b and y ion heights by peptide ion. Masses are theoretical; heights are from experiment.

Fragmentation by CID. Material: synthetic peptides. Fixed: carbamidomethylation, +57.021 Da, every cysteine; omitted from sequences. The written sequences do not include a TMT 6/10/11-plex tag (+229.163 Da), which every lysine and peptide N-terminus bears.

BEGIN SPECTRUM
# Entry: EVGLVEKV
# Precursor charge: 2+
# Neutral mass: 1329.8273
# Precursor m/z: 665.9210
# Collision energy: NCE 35
| m/z (Th) | Relative intensity | Annotation |
| ---: | ---: | ---: |
| 359.213 | 669 | b1 |
| 458.281 | 380 | b2 |
| 475.344 | 559 | y2 |
| 486.818 | 230 | y7 2+ |
| 515.303 | 300 | b3 |
| 604.387 | 430 | y3 |
| 607.381 | 999 | b7 2+ |
| 628.387 | 440 | b4 |
| 703.455 | 370 | y4 |
| 727.455 | 380 | b5 |
| 816.539 | 150 | y5 |
| 856.498 | 470 | b6 |
| 873.561 | 749 | y6 |
| 972.629 | 539 | y7 |
END SPECTRUM

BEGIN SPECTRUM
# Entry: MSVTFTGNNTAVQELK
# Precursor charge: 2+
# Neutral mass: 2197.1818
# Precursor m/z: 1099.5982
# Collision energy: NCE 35
| m/z (Th) | Relative intensity | Annotation |
| ---: | ---: | ---: |
| 361.211 | 190 | b1 |
| 376.276 | 539 | y1 |
| 448.243 | 490 | b2 |
| 489.360 | 619 | y2 |
| 547.311 | 519 | b3 |
| 618.402 | 370 | y3 |
| 623.354 | 70 | y9 2+ |
| 648.359 | 749 | b4 |
| 702.388 | 10 | y11 2+ |
| 746.461 | 859 | y4 |
| 775.922 | 50 | y12 2+ |
| 795.427 | 649 | b5 |
| 826.446 | 20 | y13 2+ |
| 845.529 | 659 | y5 |
| 896.475 | 619 | b6 |
| 916.567 | 559 | y6 |
| 953.496 | 230 | b7 |
| 1017.614 | 430 | y7 |
| 1067.539 | 629 | b8 |
| 1131.657 | 280 | y8 |
| 1181.582 | 360 | b9 |
| 1245.700 | 270 | y9 |
| 1282.630 | 310 | b10 |
| 1302.721 | 989 | y10 |
| 1353.667 | 569 | b11 |
| 1403.769 | 999 | y11 |
| 1452.735 | 689 | b12 |
| 1550.838 | 529 | y12 |
| 1580.794 | 210 | b13 |
| 1651.885 | 669 | y13 |
| 1709.837 | 280 | b14 |
| 1750.954 | 140 | y14 |
| 1822.921 | 330 | b15 |
| 1837.986 | 210 | y15 |
END SPECTRUM

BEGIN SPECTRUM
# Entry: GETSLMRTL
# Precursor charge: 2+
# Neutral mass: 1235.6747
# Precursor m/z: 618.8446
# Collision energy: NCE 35
| m/z (Th) | Relative intensity | Annotation |
| ---: | ---: | ---: |
| 233.150 | 60 | y2 |
| 287.192 | 60 | b1 |
| 317.191 | 20 | y5 2+ |
| 389.251 | 50 | y3 |
| 416.234 | 350 | b2 |
| 475.752 | 20 | y8 2+ |
| 502.773 | 999 | b7 2+ |
| 517.282 | 180 | b3 |
| 520.291 | 110 | y4 |
| 553.297 | 839 | b8 2+ |
| 604.314 | 470 | b4 |
| 633.375 | 50 | y5 |
| 717.398 | 689 | b5 |
| 720.407 | 180 | y6 |
| 821.455 | 410 | y7 |
| 848.439 | 529 | b6 |
| 950.498 | 70 | y8 |
END SPECTRUM

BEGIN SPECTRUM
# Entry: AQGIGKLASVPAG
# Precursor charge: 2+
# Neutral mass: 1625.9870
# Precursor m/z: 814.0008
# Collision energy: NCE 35
| m/z (Th) | Relative intensity | Annotation |
| ---: | ---: | ---: |
| 244.129 | 12 | y3 |
| 343.198 | 24 | y4 |
| 429.266 | 24 | b2 |
| 486.287 | 12 | b3 |
| 507.329 | 36 | b6 2+ |
| 563.871 | 60 | b7 2+ |
| 571.361 | 12 | y10 2+ |
| 599.371 | 205 | b4 |
| 642.906 | 626 | b9 2+ |
| 692.440 | 999 | b10 2+ |
| 1028.630 | 12 | y9 |
| 1198.736 | 24 | y11 |
| 1383.872 | 12 | b10 |
END SPECTRUM

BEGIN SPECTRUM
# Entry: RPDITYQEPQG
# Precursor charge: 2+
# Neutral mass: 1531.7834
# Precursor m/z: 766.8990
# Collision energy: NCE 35
| m/z (Th) | Relative intensity | Annotation |
| ---: | ---: | ---: |
| 301.151 | 450 | y3 |
| 386.271 | 160 | b1 |
| 406.745 | 20 | b5 2+ |
| 430.193 | 20 | y4 |
| 483.324 | 20 | b2 |
| 488.277 | 30 | b6 2+ |
| 552.306 | 230 | b7 2+ |
| 558.252 | 70 | y5 |
| 598.351 | 599 | b3 |
| 616.827 | 999 | b8 2+ |
| 665.354 | 350 | b9 2+ |
| 711.435 | 160 | b4 |
| 721.315 | 160 | y6 |
| 729.383 | 969 | b10 2+ |
| 812.483 | 80 | b5 |
| 822.363 | 20 | y7 |
| 935.447 | 100 | y8 |
| 975.546 | 120 | b6 |
| 1103.605 | 200 | b7 |
| 1147.527 | 70 | y10 |
| 1232.647 | 809 | b8 |
END SPECTRUM